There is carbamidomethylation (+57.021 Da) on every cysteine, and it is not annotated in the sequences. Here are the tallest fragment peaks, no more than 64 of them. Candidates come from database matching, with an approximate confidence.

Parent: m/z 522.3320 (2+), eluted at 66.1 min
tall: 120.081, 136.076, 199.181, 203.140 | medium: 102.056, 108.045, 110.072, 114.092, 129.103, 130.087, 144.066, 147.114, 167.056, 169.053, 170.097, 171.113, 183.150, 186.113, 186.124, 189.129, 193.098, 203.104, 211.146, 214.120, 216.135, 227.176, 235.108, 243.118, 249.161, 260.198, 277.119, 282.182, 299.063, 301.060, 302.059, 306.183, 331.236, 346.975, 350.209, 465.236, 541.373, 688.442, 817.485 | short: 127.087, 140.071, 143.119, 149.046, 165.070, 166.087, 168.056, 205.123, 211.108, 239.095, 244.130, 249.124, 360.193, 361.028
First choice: LLEFPLALK
Posterior probability: 0.99
Molecular formula: C52H86N10O12
Precursor mass error: +6.5 ppm
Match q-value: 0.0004
Protein: Stress-induced-phosphoprotein 1 (STIP1, F7E1X2)
Neutral mass: 1042.649 Da
Order not shown by the fragments: P5-L6
Explained peaks: [(102.056, "Imm-E"), (120.081, "Imm-F"), (129.103, "y1-H2O"), (130.087, "y1-NH3"), (147.114, "y1"), (199.181, "a2"), (227.176, "b2"), (260.198, "y2"), (282.182, "int PLA"), (331.236, "y3"), (541.373, "y5"), (688.442, "y6"), (817.485, "y7")]

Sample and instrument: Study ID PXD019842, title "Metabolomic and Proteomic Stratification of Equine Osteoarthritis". The specimen is from Equus caballus. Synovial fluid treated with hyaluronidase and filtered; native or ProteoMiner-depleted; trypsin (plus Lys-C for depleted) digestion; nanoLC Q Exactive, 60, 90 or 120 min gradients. Sample conditions: material: synovial fluid; extract: ProteoMiner depleted. Proteolytic enzyme: trypsin. The instrument used was Q Exactive.